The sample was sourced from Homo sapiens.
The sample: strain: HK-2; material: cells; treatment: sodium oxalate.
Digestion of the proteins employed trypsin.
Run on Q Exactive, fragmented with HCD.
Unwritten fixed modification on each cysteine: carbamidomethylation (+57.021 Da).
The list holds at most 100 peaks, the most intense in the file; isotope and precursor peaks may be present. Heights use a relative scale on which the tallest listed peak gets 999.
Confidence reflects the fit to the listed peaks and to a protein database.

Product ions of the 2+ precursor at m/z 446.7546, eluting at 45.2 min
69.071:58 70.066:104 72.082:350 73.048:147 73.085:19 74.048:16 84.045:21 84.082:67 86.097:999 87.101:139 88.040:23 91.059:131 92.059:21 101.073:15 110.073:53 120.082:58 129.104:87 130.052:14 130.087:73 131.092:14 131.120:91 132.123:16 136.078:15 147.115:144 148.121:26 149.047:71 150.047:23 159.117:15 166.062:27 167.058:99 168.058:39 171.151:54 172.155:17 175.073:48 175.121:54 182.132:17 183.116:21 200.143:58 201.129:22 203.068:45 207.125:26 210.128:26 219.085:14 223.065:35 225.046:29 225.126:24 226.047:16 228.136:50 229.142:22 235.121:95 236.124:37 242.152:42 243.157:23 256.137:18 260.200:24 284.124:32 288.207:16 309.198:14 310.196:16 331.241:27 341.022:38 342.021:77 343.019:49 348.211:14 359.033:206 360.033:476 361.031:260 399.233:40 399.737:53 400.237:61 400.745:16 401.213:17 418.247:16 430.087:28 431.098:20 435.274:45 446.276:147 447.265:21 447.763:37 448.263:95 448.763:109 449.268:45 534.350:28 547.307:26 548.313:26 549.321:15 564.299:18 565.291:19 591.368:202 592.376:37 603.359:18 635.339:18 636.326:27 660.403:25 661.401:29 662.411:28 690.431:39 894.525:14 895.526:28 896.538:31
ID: DSVGVFLR (probable, 85%) or anything else (outside chance, 15%)
Mods: none | Elemental formula: C40H65N11O12 | Monoisotopic mass: 891.4814 Da | Mass error: +14.8 ppm | Intensity explained: 34% | Source protein: Calcium uniporter protein, mitochondrial (MCU, Q8NE86) | Neutral mass: 891.495 Da | Specificity: one end was not made by the enzyme | Residues whose order the peaks leave open: D1-S2
Fragment annotation: 72.082 [imm. V], 73.085 [imm. V+i], 86.097 [imm. L/I], 87.101 [imm. L/I+i], 88.040 [a1], 120.082 [imm. F], 175.073 [a2], 175.121 [y1], 203.068 [b2], 284.124 [b3-H2O], 288.207 [y2], 418.247 [y3-NH3], 435.274 [y3], 534.350 [y4], 591.368 [y5], 592.376 [y5+i], 690.431 [y6]